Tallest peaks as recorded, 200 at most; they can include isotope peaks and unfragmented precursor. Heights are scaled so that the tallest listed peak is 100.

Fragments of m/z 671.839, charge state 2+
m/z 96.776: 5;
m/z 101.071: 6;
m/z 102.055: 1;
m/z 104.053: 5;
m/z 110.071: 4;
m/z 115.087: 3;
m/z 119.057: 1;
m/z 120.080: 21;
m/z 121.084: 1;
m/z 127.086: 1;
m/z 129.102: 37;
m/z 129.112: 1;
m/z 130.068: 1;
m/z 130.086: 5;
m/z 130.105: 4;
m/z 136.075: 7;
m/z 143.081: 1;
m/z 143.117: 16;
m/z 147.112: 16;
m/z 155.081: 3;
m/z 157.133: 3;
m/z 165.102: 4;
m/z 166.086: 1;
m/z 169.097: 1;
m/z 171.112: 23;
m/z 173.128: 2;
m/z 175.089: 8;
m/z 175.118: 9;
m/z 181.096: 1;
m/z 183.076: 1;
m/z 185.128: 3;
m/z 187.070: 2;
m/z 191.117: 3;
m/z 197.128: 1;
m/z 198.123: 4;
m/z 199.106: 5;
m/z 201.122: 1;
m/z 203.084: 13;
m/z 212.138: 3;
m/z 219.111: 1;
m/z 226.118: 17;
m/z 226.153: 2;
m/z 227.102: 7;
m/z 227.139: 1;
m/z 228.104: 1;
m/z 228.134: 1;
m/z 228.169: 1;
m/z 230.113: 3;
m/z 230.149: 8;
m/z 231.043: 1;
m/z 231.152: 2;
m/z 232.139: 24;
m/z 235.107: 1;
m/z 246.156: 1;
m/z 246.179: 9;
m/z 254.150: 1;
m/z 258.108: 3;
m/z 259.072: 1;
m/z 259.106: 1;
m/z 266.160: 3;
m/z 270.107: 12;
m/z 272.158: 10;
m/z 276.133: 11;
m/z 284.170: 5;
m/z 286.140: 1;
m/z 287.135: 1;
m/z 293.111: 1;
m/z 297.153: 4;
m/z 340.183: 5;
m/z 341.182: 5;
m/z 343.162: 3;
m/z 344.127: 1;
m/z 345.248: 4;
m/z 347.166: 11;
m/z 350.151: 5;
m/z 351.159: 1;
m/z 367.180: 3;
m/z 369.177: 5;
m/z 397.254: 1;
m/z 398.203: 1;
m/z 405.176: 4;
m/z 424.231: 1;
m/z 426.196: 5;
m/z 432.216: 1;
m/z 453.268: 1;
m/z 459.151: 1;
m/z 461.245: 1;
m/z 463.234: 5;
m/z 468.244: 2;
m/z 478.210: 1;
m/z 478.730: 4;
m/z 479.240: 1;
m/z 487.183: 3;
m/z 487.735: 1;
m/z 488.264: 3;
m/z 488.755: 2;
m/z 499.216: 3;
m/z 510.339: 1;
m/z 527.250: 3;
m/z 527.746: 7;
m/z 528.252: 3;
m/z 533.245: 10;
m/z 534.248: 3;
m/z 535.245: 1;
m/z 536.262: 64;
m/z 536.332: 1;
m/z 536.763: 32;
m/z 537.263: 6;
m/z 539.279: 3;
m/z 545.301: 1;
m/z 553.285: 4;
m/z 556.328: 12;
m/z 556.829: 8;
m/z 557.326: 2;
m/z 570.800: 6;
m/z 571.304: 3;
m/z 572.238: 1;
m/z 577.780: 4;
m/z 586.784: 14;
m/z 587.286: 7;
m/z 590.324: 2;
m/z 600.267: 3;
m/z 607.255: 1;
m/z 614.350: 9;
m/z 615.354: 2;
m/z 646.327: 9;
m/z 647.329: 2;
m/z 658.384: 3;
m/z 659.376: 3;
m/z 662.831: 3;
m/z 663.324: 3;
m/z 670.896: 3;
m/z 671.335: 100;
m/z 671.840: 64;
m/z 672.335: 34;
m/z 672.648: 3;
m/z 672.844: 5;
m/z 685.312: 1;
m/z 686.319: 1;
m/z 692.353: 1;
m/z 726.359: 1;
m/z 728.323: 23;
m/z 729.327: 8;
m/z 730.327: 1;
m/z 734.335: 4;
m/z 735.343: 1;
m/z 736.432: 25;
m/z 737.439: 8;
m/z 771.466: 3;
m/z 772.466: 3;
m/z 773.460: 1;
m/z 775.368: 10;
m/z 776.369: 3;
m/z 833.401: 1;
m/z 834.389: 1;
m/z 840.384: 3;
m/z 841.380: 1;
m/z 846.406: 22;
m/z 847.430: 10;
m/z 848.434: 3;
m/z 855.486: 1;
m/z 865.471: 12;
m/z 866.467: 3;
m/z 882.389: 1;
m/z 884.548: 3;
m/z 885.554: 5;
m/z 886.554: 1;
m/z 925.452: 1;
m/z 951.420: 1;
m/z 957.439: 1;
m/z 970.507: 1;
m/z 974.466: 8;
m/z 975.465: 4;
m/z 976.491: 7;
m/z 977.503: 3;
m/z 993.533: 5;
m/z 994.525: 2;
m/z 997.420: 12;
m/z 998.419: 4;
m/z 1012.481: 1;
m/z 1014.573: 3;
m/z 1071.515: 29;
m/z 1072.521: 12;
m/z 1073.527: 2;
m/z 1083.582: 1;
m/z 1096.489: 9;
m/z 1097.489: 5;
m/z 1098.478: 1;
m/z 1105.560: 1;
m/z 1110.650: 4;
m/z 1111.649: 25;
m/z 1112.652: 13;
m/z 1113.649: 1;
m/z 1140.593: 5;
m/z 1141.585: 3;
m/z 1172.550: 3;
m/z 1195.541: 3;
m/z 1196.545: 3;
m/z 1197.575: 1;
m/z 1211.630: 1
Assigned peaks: y1+ +K (147.112), y2+ +H (284.170), y3+ +L (397.254), y4+ +L (510.339), y6+ +PE (736.432), y7+ +E (865.471), y8+ +Q (993.533), y9+ +F (1140.593), y9++ (570.800), y10+ +A (1211.630), b2+ +MA (203.084), b3+ +F (350.151), b4+ +Q (478.210), b5+ +E (607.255), y1-H2O+ (129.102), y1-NH3+ (130.086), y2-H2O+ (266.160), y7-H2O++ (424.231), y8-H2O++ (488.264), y8-NH3++ (488.755), a2+ (175.089), precursor-H2O++ (662.831), precursor-NH3++ (663.324), precursor++ (671.840), immonium Q (101.071), immonium E (102.055), immonium M (104.053), immonium H (110.071), immonium F (120.080), immonium F M+1 (121.084), y9++ M+1 (571.304), precursor++ M+1 (672.335), y6+ M+1 (737.439), y7+ M+1 (866.467)
ID: MAFQEPELLHK 90%
Share of listed intensity explained: 25%
Order not shown by the fragments: P6-E7

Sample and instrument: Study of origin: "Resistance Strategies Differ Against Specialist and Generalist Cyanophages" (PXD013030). The sample: organism: Synechococcus; treatment: cyanophage infection. The protein sample was treated with trypsin for digestion. For these measurements the instrument was Q Exactive and fragmentation was done by HCD.